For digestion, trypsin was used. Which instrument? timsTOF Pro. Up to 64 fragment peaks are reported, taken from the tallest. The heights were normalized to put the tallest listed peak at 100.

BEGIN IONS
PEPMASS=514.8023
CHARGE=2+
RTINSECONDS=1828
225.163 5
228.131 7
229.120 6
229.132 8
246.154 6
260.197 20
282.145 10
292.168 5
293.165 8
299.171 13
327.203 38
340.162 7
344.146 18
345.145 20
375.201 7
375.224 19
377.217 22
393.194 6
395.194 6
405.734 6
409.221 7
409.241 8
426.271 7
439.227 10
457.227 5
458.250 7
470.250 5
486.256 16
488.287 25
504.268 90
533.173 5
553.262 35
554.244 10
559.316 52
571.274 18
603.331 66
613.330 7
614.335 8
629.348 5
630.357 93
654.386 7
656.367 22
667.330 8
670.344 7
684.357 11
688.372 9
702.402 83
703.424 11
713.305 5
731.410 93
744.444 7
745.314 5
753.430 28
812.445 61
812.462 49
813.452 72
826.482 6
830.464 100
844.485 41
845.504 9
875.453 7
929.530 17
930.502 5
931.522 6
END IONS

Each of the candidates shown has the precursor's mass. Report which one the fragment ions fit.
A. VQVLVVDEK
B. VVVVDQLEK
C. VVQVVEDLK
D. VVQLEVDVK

Candidate C. b and y ions matched in the spectrum: 4 for A, 2 for B, 10 for C and 4 for D.

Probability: 0.99
Fragment assignments: 260.197 -> y2, 293.165 -> y5-H2O^2, 327.203 -> b3, 344.146 -> internal-VED, 375.224 -> y3, 409.241 -> b4-NH3, 426.271 -> b4, 457.227 -> internal-VEDL, 486.256 -> y4-H2O, 504.268 -> y4, 603.331 -> y5, 654.386 -> b6, 702.402 -> y6, 812.445 -> y7-H2O, 830.464 -> y7, 929.530 -> y8
Probably co-isolated: ANLTAALEAR (2+, m/z 515.29): 246.154 -> y2, 299.171 -> b3, 375.201 -> y3, 559.316 -> y5, 630.357 -> y6, 731.410 -> y7, 844.485 -> y8